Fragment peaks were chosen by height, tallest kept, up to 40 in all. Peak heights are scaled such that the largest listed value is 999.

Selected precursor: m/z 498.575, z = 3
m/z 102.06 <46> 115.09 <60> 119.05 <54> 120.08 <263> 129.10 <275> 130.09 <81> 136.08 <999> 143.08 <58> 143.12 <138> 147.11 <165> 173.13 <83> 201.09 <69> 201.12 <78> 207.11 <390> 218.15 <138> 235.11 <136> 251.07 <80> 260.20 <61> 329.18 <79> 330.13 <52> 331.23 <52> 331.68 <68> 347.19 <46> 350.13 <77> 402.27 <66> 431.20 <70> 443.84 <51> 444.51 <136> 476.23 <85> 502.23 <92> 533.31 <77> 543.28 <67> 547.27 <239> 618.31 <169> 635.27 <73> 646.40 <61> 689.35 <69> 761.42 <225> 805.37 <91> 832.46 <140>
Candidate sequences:
1. GLKEDFDAAAEEAK - 99%
Monoisotopic mass: 1492.7046 Da
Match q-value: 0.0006
Protein match: ACB domain-containing protein (D9Q98_006846, A0A9D4YU83)
Location: 2-15
Species: Chlorella vulgaris
Observed mass: 1492.703 Da
Order not fixed by the main ion series: G1-D5, F6-D7
Interpreted peaks:
- y1, 147.11
- y2, 218.15
- y3, 347.19
- y4, 476.23
- y5, 547.27
- y6, 618.31
- y7, 689.35
- b5, 543.28
- b7, 805.37
- y1-H2O, 129.10
- y1-NH3, 130.09
- y2-NH3, 201.12
- y3-H2O, 329.18
- a2, 143.12
- internal-AEE, 330.13
- imm E, 102.06
- imm F, 120.08

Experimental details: Biological source: Chlorella vulgaris. Recorded for this sample: material: whole cells; treatment: spark discharge; extract: pellet; time: directly processed. Digestion enzyme: trypsin. Acquisition details: instrument Q Exactive, fragmentation HCD.